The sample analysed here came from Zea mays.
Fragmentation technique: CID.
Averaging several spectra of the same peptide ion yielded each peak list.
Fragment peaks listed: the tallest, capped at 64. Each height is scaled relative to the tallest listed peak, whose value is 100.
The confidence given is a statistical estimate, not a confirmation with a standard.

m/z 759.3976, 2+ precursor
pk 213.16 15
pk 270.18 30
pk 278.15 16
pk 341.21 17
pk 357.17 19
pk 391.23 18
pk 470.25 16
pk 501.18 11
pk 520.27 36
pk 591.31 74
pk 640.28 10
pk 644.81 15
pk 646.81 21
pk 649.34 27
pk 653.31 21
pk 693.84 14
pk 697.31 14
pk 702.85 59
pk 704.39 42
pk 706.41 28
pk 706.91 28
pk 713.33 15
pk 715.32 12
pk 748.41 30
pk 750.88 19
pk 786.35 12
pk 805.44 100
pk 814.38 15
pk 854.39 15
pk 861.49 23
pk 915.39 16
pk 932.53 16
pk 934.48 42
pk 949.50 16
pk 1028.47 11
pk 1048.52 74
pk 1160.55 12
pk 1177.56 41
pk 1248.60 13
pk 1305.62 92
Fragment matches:
  278.15 y2
  391.23 y3
  520.27 y4
  591.31 y5
  704.39 y6
  805.44 y7
  934.48 y8
  1048.52 y9
  1177.56 y10
  1248.60 y11
  1305.62 y12
  653.31 y12(2+)
  702.85 y13(2+)
  213.16 b2
  270.18 b3
  341.21 b4
  470.25 b5
  713.33 b7
  814.38 b8
  693.84 y13-H2O(2+)
  750.88 prec-NH3(2+)
  357.17 internal VGAE
Rank 1: IVGAENETIAELMK, near certain
PTMs: none
Elemental formula: C65H112N16O23S
Matched intensity: 71%
Cleavages seen: 12 of 13